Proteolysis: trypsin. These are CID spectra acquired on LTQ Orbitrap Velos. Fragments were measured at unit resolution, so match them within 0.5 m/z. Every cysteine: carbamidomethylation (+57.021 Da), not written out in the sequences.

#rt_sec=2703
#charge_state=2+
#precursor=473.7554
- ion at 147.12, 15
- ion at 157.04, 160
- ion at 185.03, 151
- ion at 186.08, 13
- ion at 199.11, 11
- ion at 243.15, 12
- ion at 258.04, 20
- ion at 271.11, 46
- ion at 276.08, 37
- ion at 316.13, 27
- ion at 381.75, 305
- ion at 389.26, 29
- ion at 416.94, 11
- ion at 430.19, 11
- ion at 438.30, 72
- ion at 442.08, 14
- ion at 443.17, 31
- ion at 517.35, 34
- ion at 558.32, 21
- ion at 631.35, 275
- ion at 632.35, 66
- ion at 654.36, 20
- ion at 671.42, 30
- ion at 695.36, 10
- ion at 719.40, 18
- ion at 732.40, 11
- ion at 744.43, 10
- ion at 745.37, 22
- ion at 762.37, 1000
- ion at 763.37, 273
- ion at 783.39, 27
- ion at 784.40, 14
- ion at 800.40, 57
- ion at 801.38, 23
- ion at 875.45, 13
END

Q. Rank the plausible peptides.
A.
1) AIMNQLEK (prob. 99%)

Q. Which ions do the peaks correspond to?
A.
  147.12 y1
  157.04 a2
  185.03 b2
  276.08 y2
  316.13 b3
  381.75 y6++
  389.26 y3
  430.19 b4
  438.30 y7++
  517.35 y4
  558.32 b5
  631.35 y5
  632.35 y5 iso1
  671.42 b6
  745.37 y6-NH3
  762.37 y6
  763.37 y6 iso1
  783.39 b7-NH3
  784.40 b7-NH3 iso1
  800.40 b7
  801.38 b7 iso1

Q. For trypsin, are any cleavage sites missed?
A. None present.